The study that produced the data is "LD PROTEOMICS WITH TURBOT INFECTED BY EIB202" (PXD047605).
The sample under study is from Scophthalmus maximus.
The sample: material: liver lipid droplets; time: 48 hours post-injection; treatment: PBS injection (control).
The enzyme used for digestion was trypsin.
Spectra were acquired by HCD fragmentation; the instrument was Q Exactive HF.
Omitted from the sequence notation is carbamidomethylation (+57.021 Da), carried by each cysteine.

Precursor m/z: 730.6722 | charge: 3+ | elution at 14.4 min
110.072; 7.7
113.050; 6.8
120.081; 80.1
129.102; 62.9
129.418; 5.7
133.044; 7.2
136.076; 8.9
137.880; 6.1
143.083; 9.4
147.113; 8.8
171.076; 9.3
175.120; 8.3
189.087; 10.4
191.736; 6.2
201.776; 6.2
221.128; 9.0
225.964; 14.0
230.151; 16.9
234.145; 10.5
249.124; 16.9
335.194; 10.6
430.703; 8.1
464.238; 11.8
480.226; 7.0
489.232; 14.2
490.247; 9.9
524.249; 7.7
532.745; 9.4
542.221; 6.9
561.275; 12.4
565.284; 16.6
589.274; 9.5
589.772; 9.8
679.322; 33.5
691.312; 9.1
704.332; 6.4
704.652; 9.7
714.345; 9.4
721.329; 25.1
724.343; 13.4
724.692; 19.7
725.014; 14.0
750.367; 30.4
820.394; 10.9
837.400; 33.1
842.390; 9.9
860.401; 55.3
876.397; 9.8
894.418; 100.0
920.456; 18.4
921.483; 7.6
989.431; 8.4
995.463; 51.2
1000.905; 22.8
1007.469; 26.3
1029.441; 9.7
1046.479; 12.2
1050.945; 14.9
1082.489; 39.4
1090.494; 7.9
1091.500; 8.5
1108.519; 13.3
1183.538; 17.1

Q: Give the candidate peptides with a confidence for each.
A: TKSEN(deam)GLEFTSTGSANTETSK [90%]

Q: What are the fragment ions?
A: 147.113 y1, 234.145 y2, 335.194 y3, 464.238 y4, 565.284 y5, 679.322 y6, 750.367 y7, 837.400 y8, 894.418 y9, 995.463 y10, 1082.489 y11, 1183.538 y12, 230.151 b2, 860.401 b8, 430.703 b8++, 1007.469 b9, 1108.519 b10, 129.102 y1-H2O, 876.397 y9-H2O, 489.232 y10-H2O++, 532.745 y11-H2O++, 721.329 y14-H2O++, 842.390 b8-H2O, 1090.494 b10-H2O, 1091.500 b10-NH3, 589.274 b11-H2O++, 589.772 b11-NH3++, 171.076 internal TS-H2O, 189.087 internal TS, 221.128 internal FT-CO, 249.124 internal FT, 120.081 immonium F

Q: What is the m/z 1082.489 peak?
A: Assignment for m/z 1082.489: y11, i.e. the last 11 residues (STGSANTETSK), charge 1+.

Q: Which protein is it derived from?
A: Non-selective voltage-gated ion channel VDAC1 (F2P81_008927, A0A6A4SXD0), residues 128 to 148; it is shared, with other genes numbering 1.

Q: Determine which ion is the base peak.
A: Peak m/z 894.418 -> y9: the last 9 residues (GSANTETSK), charge 1+.

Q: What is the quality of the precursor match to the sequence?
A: Expected m/z 730.6730; deviation -1.1 ppm.